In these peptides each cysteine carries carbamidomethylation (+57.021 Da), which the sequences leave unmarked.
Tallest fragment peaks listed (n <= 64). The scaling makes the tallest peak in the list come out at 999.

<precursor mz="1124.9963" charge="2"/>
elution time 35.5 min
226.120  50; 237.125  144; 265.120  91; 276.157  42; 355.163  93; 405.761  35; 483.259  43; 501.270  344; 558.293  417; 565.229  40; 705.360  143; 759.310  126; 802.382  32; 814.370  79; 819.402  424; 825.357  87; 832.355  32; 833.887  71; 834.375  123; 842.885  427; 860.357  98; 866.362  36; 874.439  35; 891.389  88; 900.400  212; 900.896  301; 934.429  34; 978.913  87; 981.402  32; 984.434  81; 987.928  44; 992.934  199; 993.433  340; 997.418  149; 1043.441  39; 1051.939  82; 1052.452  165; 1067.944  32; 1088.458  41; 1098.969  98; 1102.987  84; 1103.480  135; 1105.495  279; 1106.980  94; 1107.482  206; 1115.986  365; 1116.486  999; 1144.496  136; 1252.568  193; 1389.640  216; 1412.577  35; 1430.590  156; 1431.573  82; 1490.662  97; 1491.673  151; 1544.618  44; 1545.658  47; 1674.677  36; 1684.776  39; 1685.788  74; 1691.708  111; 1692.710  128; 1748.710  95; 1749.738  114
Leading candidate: TYGQN[+0.9840]GHTHFGNDNFGPQEK
ID confidence: 98%
Alternatives: -
Source protein: Metal cation symporter ZIP8 (SLC39A8, Q9C0K1)
Taxon: Homo sapiens
Residues the ladder does not order: T1-Y2, G3-Q4, G11-N12, P17-Q18
Explained peaks: 1116.486 = p-NH3++, 842.885 = y15++, 819.402 = y7, 558.293 = y5, 1115.986 = p-H2O++, 501.270 = y4, 993.433 = y18++ M+1, 900.896 = y16++ M+1, 1105.495 = y10, 1389.640 = y12, 900.400 = y16++, 992.934 = y18++, 1252.568 = y11, 1430.590 = b13, 1491.673 = y13 M+1, 997.418 = b9, 237.125 = a2, 705.360 = y6, 1144.496 = b10, 1692.710 = b15 M+1, 759.310 = b7, 834.375 = y15-NH3++, 1691.708 = b15, 860.357 = b8, 1490.662 = y13, 1748.710 = b16, 355.163 = PQE internal, 265.120 = b2, 891.389 = y16-H2O++, 978.913 = b18-NH3++, 1051.939 = b19++, 984.434 = y18-NH3++, 814.370 = y14++, 1685.788 = y15 M+1, 833.887 = y15-H2O++, 226.120 = PQ internal, 1544.618 = b14, 483.259 = y4-H2O, 276.157 = y2, 1088.458 = y10-NH3, 565.229 = b5, 1684.776 = y15, 1043.441 = b19-NH3++, 866.362 = b16-NH3++, 1674.677 = b15-NH3, 1412.577 = b13-H2O, 934.429 = y8, 802.382 = y7-NH3

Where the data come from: Derived from Homo sapiens. Proteins were proteolysed with trypsin. The spectra were recorded with HCD fragmentation.